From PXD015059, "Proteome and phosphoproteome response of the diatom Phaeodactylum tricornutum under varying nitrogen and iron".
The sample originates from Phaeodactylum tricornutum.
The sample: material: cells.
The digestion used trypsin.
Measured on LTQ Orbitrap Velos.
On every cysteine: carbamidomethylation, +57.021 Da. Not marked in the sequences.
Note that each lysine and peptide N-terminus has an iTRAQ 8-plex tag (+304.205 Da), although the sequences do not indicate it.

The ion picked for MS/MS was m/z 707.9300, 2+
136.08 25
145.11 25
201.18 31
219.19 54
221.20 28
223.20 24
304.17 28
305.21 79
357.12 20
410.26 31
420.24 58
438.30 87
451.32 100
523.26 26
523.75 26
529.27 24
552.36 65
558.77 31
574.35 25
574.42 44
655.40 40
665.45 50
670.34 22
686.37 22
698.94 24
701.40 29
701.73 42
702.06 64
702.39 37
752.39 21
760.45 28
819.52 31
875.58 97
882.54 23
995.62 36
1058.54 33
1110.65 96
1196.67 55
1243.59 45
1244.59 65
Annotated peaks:
- y1, 451.32
- y3, 655.40
- y5, 882.54
- y6, 995.62
- b1, 420.24
- b4, 760.45
- whole tag, 305.21
Likeliest peptide: DINIGFK - 95%
Molecular formula: C51[13C]14H107N15[15N]2O17
Calculated mass: 1413.8441 Da
Backbone bonds with an ion: 4 of 6
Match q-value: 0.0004
Protein's organism: Phaeodactylum tricornutum
Observed mass: 1413.845 Da
Residues whose order the peaks leave open: N3-I4, G5-F6